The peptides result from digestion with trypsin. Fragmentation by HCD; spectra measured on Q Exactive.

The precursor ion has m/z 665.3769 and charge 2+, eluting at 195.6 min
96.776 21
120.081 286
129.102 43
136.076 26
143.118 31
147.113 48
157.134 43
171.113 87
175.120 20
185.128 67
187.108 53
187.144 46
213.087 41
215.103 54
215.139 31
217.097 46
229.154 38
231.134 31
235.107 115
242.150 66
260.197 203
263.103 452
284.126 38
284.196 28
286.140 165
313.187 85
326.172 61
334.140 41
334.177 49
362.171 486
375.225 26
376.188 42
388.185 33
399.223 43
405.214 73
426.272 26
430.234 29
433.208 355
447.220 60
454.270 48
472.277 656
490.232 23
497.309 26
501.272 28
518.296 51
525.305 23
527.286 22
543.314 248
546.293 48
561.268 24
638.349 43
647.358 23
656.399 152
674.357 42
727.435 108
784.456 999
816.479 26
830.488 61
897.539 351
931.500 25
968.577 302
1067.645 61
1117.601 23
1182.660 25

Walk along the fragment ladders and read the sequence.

The precursor's neutral mass is 1328.739 Da, given m/z 665.3769 and charge 2+.

Here is the y series, read from the C-terminus and starting from water plus a proton (19.018):
y1 147.113: +128.095 = K
y2 260.197: +113.084 = L/I
y3 375.225: +115.028 = D
y4 472.277: +97.052 = P
y5 543.314: +71.037 = A
y6 656.399: +113.085 = L/I
y7 727.435: +71.036 = A
y8 784.456: +57.021 = G
y9 897.539: +113.083 = L/I
y10 968.577: +71.038 = A
y11 1067.645: +99.068 = V
Difference between MH+ and the last y ion: 262.10 = perhaps D + F (order unknown)

b ladder as read from the N-terminus, with a proton (1.007) as the base:
b2 263.103: +262.096 = perhaps D + F, or M + M (order unknown)
b3 362.171: +99.068 = V
b4 433.208: +71.037 = A
b5 546.293: +113.085 = L/I
b? 674.357: +128.064 = perhaps Q, or A + G (order unknown)

Partial sequence: <gap 262.096>VALGALAPDLK. I and L are not distinguished.

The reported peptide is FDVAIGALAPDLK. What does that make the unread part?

FD weighs 262.095, for the gap of 262.096.
Peptide mass: 1328.734 Da (calculated).

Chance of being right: 0.99
Annotation:
147.113  y1
260.197  y2
375.225  y3
472.277  y4
543.314  y5
656.399  y6
727.435  y7
784.456  y8
897.539  y9
968.577  y10
1067.645  y11
263.103  b2
362.171  b3
433.208  b4
546.293  b5
674.357  b7
129.102  y1-H2O
454.270  y4-H2O
525.305  y5-H2O
235.107  a2
334.177  a3
405.214  a4
518.296  a5
143.118  VA-CO internal
157.134  AI-CO internal
171.113  VA internal
185.128  AI internal
187.108  DV-CO internal
213.087  PD internal
215.103  DV internal
242.150  AIG internal
284.126  APD internal
284.196  VAI internal
286.140  DVA internal
313.187  AIGA internal
326.172  PDL internal
399.223  DVAI internal
120.081  immonium F